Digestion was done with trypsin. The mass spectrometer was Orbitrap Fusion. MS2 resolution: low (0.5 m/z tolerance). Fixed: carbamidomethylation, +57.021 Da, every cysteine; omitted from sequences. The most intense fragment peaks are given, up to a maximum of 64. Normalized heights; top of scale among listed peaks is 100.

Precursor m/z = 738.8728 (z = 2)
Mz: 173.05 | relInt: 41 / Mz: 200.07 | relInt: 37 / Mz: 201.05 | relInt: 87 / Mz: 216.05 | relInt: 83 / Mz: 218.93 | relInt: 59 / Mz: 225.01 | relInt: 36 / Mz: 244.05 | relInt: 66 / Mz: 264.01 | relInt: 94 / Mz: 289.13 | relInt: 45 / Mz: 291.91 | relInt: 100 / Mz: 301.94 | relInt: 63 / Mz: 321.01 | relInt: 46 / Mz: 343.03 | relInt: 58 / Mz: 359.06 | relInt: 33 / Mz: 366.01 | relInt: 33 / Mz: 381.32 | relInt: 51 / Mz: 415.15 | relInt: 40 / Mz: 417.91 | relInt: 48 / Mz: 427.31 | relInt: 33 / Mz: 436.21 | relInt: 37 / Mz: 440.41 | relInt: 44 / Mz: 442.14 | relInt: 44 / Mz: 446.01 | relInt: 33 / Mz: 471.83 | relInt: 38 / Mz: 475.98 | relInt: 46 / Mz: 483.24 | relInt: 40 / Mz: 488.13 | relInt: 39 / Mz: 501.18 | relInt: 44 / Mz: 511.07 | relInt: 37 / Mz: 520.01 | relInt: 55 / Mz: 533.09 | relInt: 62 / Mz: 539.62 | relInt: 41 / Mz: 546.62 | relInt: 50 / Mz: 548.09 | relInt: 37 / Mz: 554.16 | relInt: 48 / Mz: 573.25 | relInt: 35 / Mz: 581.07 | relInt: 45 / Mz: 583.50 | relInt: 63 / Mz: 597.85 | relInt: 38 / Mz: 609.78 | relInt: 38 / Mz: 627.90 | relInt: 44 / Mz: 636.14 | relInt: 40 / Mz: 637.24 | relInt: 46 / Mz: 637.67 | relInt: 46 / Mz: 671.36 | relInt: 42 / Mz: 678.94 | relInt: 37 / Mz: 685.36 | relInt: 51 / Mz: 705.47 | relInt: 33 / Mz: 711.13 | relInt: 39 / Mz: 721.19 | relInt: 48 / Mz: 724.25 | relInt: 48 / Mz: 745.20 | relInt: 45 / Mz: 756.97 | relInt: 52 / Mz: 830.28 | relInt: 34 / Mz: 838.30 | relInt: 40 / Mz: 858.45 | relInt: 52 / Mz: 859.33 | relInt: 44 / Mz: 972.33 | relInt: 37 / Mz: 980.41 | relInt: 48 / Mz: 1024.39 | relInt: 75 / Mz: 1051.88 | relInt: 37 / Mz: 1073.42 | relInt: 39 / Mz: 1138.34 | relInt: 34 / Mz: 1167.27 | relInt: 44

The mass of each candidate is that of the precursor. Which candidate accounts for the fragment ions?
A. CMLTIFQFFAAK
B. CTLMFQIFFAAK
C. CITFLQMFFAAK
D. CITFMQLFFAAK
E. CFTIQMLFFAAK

A

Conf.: secure, 99%
Ion assignments:
264.01 a2
289.13 y3
291.91 b2
436.21 y4
583.50 y5
711.13 y6
858.45 y7